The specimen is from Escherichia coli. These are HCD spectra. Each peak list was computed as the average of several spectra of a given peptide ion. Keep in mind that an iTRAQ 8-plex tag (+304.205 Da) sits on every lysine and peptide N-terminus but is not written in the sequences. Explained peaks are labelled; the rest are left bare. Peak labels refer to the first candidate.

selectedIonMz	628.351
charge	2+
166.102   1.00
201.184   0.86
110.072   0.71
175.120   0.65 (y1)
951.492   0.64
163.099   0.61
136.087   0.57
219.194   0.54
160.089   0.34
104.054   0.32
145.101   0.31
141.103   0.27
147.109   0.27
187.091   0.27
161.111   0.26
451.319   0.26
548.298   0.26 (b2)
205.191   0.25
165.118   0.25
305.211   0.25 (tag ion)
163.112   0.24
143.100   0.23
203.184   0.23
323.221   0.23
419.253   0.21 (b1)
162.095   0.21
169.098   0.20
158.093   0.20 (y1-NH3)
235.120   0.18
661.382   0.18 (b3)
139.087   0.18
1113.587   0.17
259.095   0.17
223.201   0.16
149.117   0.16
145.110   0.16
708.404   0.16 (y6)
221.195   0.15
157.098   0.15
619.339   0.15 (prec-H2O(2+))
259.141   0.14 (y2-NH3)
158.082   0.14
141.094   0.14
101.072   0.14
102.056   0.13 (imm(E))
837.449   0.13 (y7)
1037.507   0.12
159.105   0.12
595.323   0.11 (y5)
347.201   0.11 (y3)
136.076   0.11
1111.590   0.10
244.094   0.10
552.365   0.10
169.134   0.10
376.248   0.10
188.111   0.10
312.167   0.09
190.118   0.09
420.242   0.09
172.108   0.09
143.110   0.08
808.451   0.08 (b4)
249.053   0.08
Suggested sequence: NELFTATR (prob. 99%)
Formula: C48[13C]7H90N15[15N]O17
Theoretical neutral mass: 1254.6875 Da
Share of listed intensity explained: 18%
Bond coverage: 6 of 7
Protein match: Nus factor SuhB (suhB, P0ADG4)
Position in protein: 122-129
Residues the ladder does not order: A6-T7